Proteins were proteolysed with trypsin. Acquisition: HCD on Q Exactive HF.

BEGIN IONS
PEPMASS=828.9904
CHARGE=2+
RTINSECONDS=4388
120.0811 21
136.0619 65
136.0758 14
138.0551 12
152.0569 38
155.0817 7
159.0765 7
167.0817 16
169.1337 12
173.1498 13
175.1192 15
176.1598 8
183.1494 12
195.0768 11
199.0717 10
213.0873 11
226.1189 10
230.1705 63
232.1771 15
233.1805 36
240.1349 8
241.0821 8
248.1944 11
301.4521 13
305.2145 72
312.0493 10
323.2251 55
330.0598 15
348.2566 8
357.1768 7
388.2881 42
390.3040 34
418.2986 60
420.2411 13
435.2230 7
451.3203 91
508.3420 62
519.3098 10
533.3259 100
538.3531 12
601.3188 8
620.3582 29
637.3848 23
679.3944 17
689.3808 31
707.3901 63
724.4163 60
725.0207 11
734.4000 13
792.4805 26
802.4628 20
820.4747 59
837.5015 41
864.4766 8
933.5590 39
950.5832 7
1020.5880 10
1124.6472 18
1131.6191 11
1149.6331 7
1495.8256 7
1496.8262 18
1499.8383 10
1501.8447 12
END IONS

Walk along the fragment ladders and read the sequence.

Charge 2+ and m/z 828.9904 put the neutral mass of the precursor at 1655.966 Da.

y series, read from the C-terminus, beginning at water plus a proton (19.018):
y1 451.3203: +432.3025 = K(+304.21)
y2 508.3420: +57.0217 = G
y3 637.3848: +129.0428 = E
y4 724.4163: +87.0315 = S
y5 837.5015: +113.0852 = L/I
y6 950.5832: +113.0817 = L/I
y8 1124.6472: +174.0640 = tentatively S + S
From the last y ion to the intact peptide (MH+): 532.33 = a gap that fits D + L/I, or E + V, after taking off the terminal +304.21 (order open)

b series, read from the N-terminus, starting from a proton (1.007):
b1 418.2986: +417.2913 = L/I with the terminal +304.21
b2 533.3259: +115.0273 = D
b3 620.3582: +87.0323 = S
b4 707.3901: +87.0319 = S
b5 820.4747: +113.0846 = L/I
b6 933.5590: +113.0843 = L/I
b7 1020.5880: +87.0290 = S
b8 1149.6331: +129.0451 = E
The whole peptide (MH+ - H2O) lies 489.33 above the last b ion, matching a gap that fits G + K(+304.21) (order open)

The matched sequence, (tmtpro)-LDSSIISEGK(tmtpro), has a theoretical mass of 1655.959 Da. Telling L from I takes more than these masses.

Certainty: confident, 99%
Matched peaks: intact tag (305.21), a1 (390.30), b1 (418.30), y1 (451.32), y2 (508.34), y7++ (519.31), b2 (533.33), b3 (620.36), y3 (637.38), a4 (679.39), b4-H2O (689.38), b4 (707.39), y4 (724.42), a5 (792.48), b5-H2O (802.46), b5 (820.47), y5 (837.50), b6 (933.56), y6 (950.58), b7 (1020.59), y8 (1124.65), b8-H2O (1131.62), b8 (1149.63)